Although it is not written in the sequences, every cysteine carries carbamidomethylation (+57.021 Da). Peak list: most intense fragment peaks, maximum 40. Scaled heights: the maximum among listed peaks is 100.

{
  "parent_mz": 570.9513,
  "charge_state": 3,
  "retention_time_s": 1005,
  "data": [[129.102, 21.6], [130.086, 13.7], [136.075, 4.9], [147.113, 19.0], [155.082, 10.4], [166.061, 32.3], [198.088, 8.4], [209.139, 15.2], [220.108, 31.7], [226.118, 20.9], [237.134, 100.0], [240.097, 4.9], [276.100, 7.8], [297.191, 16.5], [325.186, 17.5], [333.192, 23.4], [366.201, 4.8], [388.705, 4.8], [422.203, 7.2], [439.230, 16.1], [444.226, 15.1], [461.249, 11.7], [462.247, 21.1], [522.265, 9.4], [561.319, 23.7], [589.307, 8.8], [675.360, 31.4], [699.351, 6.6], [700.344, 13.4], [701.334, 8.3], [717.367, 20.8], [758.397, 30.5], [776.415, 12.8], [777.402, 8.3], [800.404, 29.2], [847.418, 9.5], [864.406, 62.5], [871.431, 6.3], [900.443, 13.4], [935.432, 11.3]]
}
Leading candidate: VHPGAVNTAM(+15.99)QQQWK (almost certain)
Chemical formula: C74H115N23O22S; Theoretical neutral mass: 1709.8308 Da; Matched intensity: 77%; Bonds covered: 11 of 14; Source protein: Uncharacterized protein (SMACR_03183, A0A8S8ZYU0); Protein positions: 226-240; Species: Sordaria macrospora; Termini: one end was not made by the enzyme
Fragment ions: {"y1-H2O": 129.102, "y1-NH3": 130.086, "y1": 147.113, "int(PG)": 155.082, "a2": 209.139, "int(PGA)": 226.118, "b2": 237.134, "int(M(+15.99)Q)": 276.100, "int(PGAV)": 325.186, "y2": 333.192, "b8++": 388.705, "int(PGAVN)": 439.230, "y3-NH3": 444.226, "y3": 461.249, "b5": 462.247, "b6": 561.319, "y4": 589.307, "b7": 675.360, "y5-NH3": 700.344, "y5": 717.367, "b8-H2O": 758.397, "b8": 776.415, "y6-CH4SO": 800.404, "y6": 864.406, "y7": 935.432}

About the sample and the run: The sample derives from Sordaria macrospora. Recorded for this sample: strain: R19027 (wild type); genotype: wild type; genome: PRJNA391581; material: mycelium; time: 7 days; medium: BMM liquid medium; method: trypsin digestion, pH 8. The protease here was trypsin.